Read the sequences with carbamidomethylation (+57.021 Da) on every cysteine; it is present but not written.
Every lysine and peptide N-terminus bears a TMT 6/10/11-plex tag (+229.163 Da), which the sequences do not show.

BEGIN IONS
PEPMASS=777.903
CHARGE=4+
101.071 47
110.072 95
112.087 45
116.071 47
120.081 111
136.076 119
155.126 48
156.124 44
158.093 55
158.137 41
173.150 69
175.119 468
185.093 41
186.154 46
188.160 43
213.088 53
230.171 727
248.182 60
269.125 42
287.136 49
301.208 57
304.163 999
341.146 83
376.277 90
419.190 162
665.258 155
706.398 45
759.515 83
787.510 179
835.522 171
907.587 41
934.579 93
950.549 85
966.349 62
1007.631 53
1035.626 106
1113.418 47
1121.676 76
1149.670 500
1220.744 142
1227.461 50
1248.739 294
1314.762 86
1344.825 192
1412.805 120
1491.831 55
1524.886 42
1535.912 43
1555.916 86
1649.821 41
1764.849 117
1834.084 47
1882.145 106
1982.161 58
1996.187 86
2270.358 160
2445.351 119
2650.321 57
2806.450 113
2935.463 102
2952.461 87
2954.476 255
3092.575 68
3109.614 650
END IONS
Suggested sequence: AKEFTNVYIKNFGEDMDDER [high]
Calculated mass: 3107.5842 Da
Explained intensity: 58%
Source protein: Polyadenylate-binding protein 1 (PABPC1, P11940)
Observed mass: 3107.583 Da
Ion assignments: immonium R-NH3 at 112.087 | immonium F at 120.081 | immonium Y at 136.076 | y1-NH3 at 158.093 | y1 at 175.119 | cleaved tag at 230.171 | y2-NH3 at 287.136 | b1 at 301.208 | y2 at 304.163 | y3 at 419.190 | y5 at 665.258 | b8++ at 706.398 | a3 at 759.515 | b3 at 787.510 | b4 at 934.579 | y8 at 966.349 | a5 at 1007.631 | b5 at 1035.626 | y9 at 1113.418 | a6 at 1121.676 | b6 at 1149.670 | a7 at 1220.744 | y10 at 1227.461 | b7 at 1248.739 | b9 at 1524.886 | b10 at 1882.145 | b11 at 1996.187

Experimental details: Source species: Homo sapiens. The proteins were cleaved with trypsin. Note that the instrument was Q Exactive HF-X. Where isotope peaks gave a fragment's charge, it was converted to its singly charged m/z.